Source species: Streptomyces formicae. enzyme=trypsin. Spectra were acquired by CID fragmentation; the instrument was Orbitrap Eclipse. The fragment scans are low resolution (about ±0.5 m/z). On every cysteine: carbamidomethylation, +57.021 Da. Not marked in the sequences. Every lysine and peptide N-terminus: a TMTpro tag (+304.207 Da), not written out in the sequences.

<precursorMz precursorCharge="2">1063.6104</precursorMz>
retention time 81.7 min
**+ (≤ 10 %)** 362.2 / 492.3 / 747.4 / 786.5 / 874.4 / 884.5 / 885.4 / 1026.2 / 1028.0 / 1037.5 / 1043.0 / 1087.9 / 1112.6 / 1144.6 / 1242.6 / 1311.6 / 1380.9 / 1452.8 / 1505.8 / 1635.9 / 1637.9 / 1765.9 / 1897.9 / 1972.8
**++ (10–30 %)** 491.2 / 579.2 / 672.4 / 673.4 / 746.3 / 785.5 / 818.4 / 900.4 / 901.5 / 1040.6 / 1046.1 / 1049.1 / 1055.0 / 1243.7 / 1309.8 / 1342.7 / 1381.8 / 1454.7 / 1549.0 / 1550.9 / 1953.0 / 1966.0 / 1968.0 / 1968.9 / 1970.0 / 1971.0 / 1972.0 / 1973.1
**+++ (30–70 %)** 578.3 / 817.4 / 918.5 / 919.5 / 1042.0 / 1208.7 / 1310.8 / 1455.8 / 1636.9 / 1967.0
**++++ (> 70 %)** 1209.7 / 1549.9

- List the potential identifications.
  GESPAATPAGVVLPTSLVR 0.99

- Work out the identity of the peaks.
  b1 = 362.2, b2 = 491.2, b3 = 578.3, b3 13C = 579.2, y6 = 672.4, y6 13C = 673.4, b5 = 746.3, b5 13C = 747.4, y7 = 785.5, y7 13C = 786.5, b6 = 817.4, b6 13C = 818.4, y8 = 884.5, y8 13C = 885.4, b7-H2O = 900.4, b7-H2O 13C = 901.5, b7 = 918.5, y10 = 1040.6, y12 = 1208.7, b11 = 1242.6, y13 = 1309.8, y14 = 1380.9, b13 = 1454.7, y16 = 1549.0, y17 = 1635.9

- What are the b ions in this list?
  b1, b2, b3, b5, b6, b7, b11 and b13.